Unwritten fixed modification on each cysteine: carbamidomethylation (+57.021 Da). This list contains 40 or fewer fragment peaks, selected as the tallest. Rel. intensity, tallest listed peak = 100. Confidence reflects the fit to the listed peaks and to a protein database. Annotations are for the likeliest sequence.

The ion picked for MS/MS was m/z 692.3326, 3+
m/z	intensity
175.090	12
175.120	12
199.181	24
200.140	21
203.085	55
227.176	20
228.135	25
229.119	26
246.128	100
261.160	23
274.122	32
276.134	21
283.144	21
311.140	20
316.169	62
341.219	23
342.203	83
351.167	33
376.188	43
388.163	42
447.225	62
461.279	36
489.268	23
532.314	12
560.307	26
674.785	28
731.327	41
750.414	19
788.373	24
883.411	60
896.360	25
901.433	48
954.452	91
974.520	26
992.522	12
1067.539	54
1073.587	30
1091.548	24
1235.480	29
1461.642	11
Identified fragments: 246.13 a2; 274.12 b2; 341.22 int(LNL); 388.16 b3; 674.79 y12(2+); 731.33 y13(2+); 896.36 y8; 901.43 y16(2+); 1235.48 y11; 1461.64 y13
ID: CLNLILISDHGMEQGSCK 90%
Calculated monoisotopic mass: 2073.9646 Da; Bonds covered: 6 of 17; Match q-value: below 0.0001; Order not fixed by the main ion series: C1-L2, S8-H10, G11-K18

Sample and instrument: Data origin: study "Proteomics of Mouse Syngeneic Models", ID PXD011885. The material is from Mus musculus. Conditions of this sample: strain: EL4; tumor type: T cell lymphoma; extract: membrane-enriched fraction. Digestion was done with trypsin. Acquisition: HCD on Q Exactive.